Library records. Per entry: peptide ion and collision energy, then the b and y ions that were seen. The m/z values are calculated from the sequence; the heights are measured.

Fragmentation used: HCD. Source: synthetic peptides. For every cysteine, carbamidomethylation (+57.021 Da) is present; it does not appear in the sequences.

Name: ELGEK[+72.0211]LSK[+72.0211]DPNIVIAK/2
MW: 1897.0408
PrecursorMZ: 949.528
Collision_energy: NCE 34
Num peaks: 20
147.113 26 y1+
218.150 45 y2+
243.134 13 b2+
300.155 9 b3+
331.234 38 y3+
429.198 8 b4+
430.302 41 y4+
543.386 7 y5+
629.314 17 b5+
657.429 4 y6+
742.398 8 b6+
754.482 100 y7+
829.430 2 b7+
869.509 35 y8+
1069.625 19 y9+
1144.573 6 b9+
1156.657 77 y10+
1269.741 37 y11+
1355.669 2 b11+
1469.857 11 y12+

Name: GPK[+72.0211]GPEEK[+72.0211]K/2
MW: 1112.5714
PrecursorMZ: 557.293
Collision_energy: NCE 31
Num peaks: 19
147.113 16 y1+
155.081 21 b2+
347.229 26 y2+
351.687 1 y5++
355.198 79 b3+
412.219 16 b4+
476.271 8 y3+
480.256 10 y7++
484.240 1 b8++
509.272 1 b5+
528.782 27 y8++
605.314 2 y4+
638.314 3 b6+
702.367 29 y5+
759.388 100 y6+
767.357 2 b7+
959.504 27 y7+
967.473 2 b8+
1056.557 1 y8+

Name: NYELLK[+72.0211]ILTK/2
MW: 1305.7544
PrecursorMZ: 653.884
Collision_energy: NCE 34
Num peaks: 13
147.113 47 y1+
248.160 52 y2+
278.114 80 b2+
361.245 47 y3+
407.156 70 b3+
417.224 10 b6++
474.329 46 y4+
520.240 15 b4+
674.445 60 y5+
787.529 81 y6+
833.440 33 b6+
900.613 74 y7+
1029.655 100 y8+

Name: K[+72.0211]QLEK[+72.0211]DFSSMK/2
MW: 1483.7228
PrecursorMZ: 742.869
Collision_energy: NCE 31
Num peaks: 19
147.113 36 y1+
278.153 17 y2+
329.182 100 b2+
365.185 20 y3+
386.216 8 b5++
442.266 61 b3+
452.217 34 y4+
517.264 1 b7++
560.780 3 b8++
571.309 7 b4+
599.286 38 y5+
714.313 22 y6+
771.425 1 b5+
886.452 1 b6+
914.429 35 y7+
1043.471 62 y8+
1120.552 10 b8+
1156.555 66 y9+
1284.614 16 y10+

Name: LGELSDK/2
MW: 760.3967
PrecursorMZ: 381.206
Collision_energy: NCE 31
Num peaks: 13
147.113 14 y1+
171.113 20 b2+
231.632 1 y4++
262.140 11 y2+
296.153 1 y5++
300.155 12 b3+
349.172 22 y3+
413.239 1 b4+
462.256 21 y4+
500.271 1 b5+
591.298 20 y5+
615.298 1 b6+
648.320 100 y6+

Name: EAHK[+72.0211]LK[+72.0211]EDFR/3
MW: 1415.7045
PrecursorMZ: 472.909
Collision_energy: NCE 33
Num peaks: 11
175.119 66 y1+
322.187 100 y2+
326.177 2 b5++
338.146 6 b3+
437.214 23 y3+
538.262 14 b4+
566.257 38 y4+
651.346 8 b5+
766.373 15 y5+
879.457 4 y6+
1079.573 4 y7+

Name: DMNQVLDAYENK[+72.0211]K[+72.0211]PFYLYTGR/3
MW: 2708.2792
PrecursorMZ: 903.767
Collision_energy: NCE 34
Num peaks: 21
175.119 14 y1+
232.140 3 y2+
247.075 5 b2+
333.188 4 y3+
361.118 4 b3+
489.176 9 b4+
496.251 10 y4+
508.764 2 y8++
588.245 7 b5+
608.822 2 y9++
609.336 9 y5+
701.329 2 b6+
772.399 14 y6+
816.356 2 b7+
887.393 2 b8+
919.467 6 y7+
1016.520 100 y8+
1216.636 14 y9+
1416.752 3 y10+
1493.658 2 b12+
1530.795 3 y11+

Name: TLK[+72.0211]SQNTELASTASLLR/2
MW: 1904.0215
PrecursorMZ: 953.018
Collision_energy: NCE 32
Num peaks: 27
175.119 100 y1+
215.139 29 b2+
288.203 49 y2+
401.287 2 y3+
415.255 63 b3+
487.743 4 b8++
488.319 14 y4+
502.287 5 b4+
559.356 28 y5+
581.327 10 y11++
630.346 9 b5+
660.404 2 y6+
673.844 8 b12++
702.378 5 y13++
744.389 13 b6+
747.436 37 y7+
809.420 2 b15++
818.473 75 y8+
845.952 4 y15++
931.557 47 y9+
1060.600 36 y10+
1087.563 6 b9+
1161.647 47 y11+
1275.690 52 y12+
1346.680 3 b12+
1403.749 31 y13+
1490.781 85 y14+

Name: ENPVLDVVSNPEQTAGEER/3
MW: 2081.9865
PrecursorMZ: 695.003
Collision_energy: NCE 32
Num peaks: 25
175.119 50 y1+
244.093 35 b2+
304.162 20 y2+
341.146 14 b3+
433.204 11 y3+
440.214 11 b4+
460.209 8 y8++
490.226 37 y4+
508.736 81 y9++
553.298 10 b5+
561.263 41 y5+
565.757 6 y10++
662.310 55 y6+
668.325 29 b6+
767.393 39 b7+
790.369 68 y7+
822.397 11 y15++
866.462 15 b8+
919.412 15 y8+
953.494 3 b9+
1016.464 100 y9+
1067.537 1 b10+
1130.507 6 y10+
1217.539 18 y11+
1316.608 7 y12+

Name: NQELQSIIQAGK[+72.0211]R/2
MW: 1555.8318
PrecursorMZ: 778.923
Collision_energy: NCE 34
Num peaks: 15
175.119 40 y1+
243.109 78 b2+
372.151 67 b3+
375.235 7 y2+
432.257 19 y3+
485.235 15 b4+
503.294 29 y4+
631.352 35 y5+
700.326 3 b6+
744.436 65 y6+
857.520 31 y7+
944.552 100 y8+
1072.611 88 y9+
1185.695 62 y10+
1314.738 50 y11+

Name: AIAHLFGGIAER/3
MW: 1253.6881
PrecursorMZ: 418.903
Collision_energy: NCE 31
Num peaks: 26
175.119 74 y1+
185.128 15 b2+
188.103 5 y3++
244.645 6 y4++
256.166 1 b3+
301.666 2 y6++
304.162 28 y2+
327.192 1 b6++
375.199 100 y3+
375.201 100 y7++
393.224 13 b4+
431.743 1 y8++
476.274 4 b10++
488.283 10 y4+
500.272 14 y9++
506.309 12 b5+
535.791 21 y10++
545.304 11 y5+
592.333 6 y11++
602.326 52 y6+
653.377 8 b6+
710.398 3 b7+
749.394 36 y7+
767.420 24 b8+
862.478 35 y8+
880.504 2 b9+

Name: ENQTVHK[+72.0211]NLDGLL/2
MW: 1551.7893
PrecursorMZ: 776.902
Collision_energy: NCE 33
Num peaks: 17
132.102 19 y1+
244.093 22 b2+
245.186 32 y2+
372.151 12 b3+
473.199 4 b4+
512.246 14 b8++
568.788 8 b9++
572.267 9 b5+
654.813 18 b11++
709.326 18 b6+
909.442 29 b7+
981.536 11 y8+
1023.485 49 b8+
1136.569 37 b9+
1251.596 35 b10+
1308.618 100 b11+
1421.702 14 b12+

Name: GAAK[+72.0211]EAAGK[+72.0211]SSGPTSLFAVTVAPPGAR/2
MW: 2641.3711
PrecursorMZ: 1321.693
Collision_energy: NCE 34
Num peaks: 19
175.119 22 y1+
400.230 5 y4+
497.283 100 y5+
529.262 5 b5+
568.320 40 y6+
600.299 10 b6+
667.389 13 y7+
671.336 6 b7+
768.436 45 y8+
867.505 8 y9+
928.473 6 b9+
938.542 12 y10+
1085.610 17 y11+
1198.694 11 y12+
1483.827 17 y15+
1540.848 25 y16+
1627.880 23 y17+
1714.912 35 y18+
1972.050 7 y20+